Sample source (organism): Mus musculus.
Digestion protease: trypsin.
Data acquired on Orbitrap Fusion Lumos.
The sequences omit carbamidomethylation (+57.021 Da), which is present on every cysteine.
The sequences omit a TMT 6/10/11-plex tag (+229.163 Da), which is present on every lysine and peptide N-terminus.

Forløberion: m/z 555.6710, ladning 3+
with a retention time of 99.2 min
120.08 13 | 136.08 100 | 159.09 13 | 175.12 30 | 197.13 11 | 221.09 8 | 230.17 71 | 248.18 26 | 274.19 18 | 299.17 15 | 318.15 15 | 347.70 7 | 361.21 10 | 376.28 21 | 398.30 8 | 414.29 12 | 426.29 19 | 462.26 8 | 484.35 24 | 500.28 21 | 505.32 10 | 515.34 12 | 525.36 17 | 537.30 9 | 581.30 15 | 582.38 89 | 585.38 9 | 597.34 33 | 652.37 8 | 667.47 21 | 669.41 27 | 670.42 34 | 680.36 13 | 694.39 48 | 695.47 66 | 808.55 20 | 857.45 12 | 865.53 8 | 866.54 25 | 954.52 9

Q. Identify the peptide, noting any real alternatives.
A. {"PVVGIIYPPPEVR": "99%"}

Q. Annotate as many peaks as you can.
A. Y immonium 136.08, y1 175.12, intact tag 230.17, y2 274.19, y5++ 299.17, y6++ 347.70, a2 398.30, b2 426.29, y4 500.28, b3 525.36, b4 582.38, y5 597.34, a5 667.47, y6 694.39, b5 695.47, b6 808.55, y7 857.45

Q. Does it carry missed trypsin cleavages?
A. Count: 0.

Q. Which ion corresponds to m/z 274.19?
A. The peak at m/z 274.19 is y2: the last 2 residues (VR), charge 1+.

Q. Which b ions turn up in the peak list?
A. b2, b3, b4, b5 and b6.